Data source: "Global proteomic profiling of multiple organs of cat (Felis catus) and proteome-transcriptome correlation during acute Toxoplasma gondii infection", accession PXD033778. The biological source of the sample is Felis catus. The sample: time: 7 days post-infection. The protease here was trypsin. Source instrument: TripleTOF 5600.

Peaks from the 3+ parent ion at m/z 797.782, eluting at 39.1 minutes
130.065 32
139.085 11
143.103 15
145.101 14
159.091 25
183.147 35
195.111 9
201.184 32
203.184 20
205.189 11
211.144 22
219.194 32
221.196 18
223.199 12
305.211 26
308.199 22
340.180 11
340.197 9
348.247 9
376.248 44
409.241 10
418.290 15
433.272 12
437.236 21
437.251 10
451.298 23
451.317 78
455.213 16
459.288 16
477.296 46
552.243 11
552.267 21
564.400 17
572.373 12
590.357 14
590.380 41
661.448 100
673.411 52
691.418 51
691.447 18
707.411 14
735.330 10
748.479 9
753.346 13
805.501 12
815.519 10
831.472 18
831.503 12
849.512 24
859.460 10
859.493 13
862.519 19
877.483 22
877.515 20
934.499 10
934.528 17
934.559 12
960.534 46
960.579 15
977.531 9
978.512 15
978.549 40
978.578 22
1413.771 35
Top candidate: [iTRAQ8plex]-ATLTWTPPLEDGGSPIK[iTRAQ8plex] (99%)
Modified residues: an iTRAQ 8-plex tag on the N-terminus and an iTRAQ 8-plex tag on K17
Molecular formula: C95[13C]14H175N25[15N]2O32
Share of listed intensity explained: 62%
Organism: Felis catus
Precursor neutral mass: 2390.324 Da
Order taken from the database: P7-D11
Annotation:
130.065 32 none
139.085 11 none
143.103 15 none
145.101 14 none
159.091 25 Imm-W
183.147 35 int PL-CO
195.111 9 int PP
201.184 32 none
203.184 20 none
205.189 11 none
211.144 22 int PL
219.194 32 none
221.196 18 none
223.199 12 none
305.211 26 tag ion
308.199 22 none
340.180 11 none
340.197 9 none
348.247 9 a1
376.248 44 b1
409.241 10 int TPPL
418.290 15 none
433.272 12 none
437.236 21 int PPLE
437.251 10 none
451.298 23 none
451.317 78 y1
455.213 16 int PLED
459.288 16 b2-H2O
477.296 46 b2
552.243 11 none
552.267 21 int PPLED
564.400 17 y2
572.373 12 b3-H2O
590.357 14 none
590.380 41 b3
661.448 100 y3
673.411 52 b4-H2O
691.418 51 b4
691.447 18 none
707.411 14 y11(2+)
735.330 10 none
748.479 9 y4
753.346 13 none
805.501 12 y5
815.519 10 none
831.472 18 none
831.503 12 none
849.512 24 a5
859.460 10 none
859.493 13 b5-H2O
862.519 19 y6
877.483 22 none
877.515 20 b5
934.499 10 none
934.528 17 none
934.559 12 none
960.534 46 b6-H2O
960.579 15 none
977.531 9 none
978.512 15 none
978.549 40 b6
978.578 22 none
1413.771 35 y11